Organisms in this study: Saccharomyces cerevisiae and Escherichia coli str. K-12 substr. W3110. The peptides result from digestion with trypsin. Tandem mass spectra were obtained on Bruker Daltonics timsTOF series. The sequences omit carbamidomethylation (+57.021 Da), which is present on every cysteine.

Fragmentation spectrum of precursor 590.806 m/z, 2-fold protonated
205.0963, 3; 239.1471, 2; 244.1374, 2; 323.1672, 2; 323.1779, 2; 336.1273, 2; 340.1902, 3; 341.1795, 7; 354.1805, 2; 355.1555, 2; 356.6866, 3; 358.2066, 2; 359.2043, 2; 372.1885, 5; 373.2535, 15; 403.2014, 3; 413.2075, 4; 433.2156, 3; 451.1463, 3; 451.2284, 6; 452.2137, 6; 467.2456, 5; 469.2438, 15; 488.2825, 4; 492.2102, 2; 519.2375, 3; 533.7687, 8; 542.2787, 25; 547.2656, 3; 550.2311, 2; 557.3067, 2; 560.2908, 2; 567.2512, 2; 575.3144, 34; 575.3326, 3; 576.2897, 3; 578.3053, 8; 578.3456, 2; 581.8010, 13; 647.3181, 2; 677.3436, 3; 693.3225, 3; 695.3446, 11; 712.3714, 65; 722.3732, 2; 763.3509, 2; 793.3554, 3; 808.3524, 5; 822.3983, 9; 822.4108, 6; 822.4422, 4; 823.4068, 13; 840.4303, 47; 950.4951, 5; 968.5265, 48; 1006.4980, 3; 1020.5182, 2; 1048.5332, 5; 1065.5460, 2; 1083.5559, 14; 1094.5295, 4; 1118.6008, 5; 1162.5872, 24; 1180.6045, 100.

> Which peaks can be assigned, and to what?
373.25 (y3+ +VVR) | 488.28 (y4+ +D) | 575.31 (y5+ +S) | 712.37 (y6+ +H) | 356.69 (y6++) | 840.43 (y7+ +Q) | 968.53 (y8+ +K) | 1083.56 (y9+ +D) | 542.28 (y9++) | 341.18 (b3+ +PDK) | 469.24 (b4+ +Q) | 693.32 (b6+ +HS) | 808.35 (b7+ +D) | 1006.50 (b9+ +VV) | 557.31 (y5-H2O+) | 695.34 (y6-NH3+) | 822.41 (y7-H2O+) | 823.41 (y7-NH3+) | 1065.55 (y9-H2O+) | 533.77 (y9-NH3++) | 323.17 (b3-H2O+) | 451.23 (b4-H2O+) | 452.21 (b4-NH3+) | 581.80 (p-H2O++) | 1180.60 (p+) | 372.19 (internal-DKQ)

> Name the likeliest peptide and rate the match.
1) PDKQHSDVVR	very high, 99%

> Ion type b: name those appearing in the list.
b3, b4, b6, b7 and b9.

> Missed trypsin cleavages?
Yes: after K3 (1 in all).

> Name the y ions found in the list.
y3, y4, y5, y6, y7, y8 and y9.

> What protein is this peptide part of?
Ketol-acid reductoisomerase (NADP(+)) (ilvC, P05793, Escherichia coli), residues 107 to 116.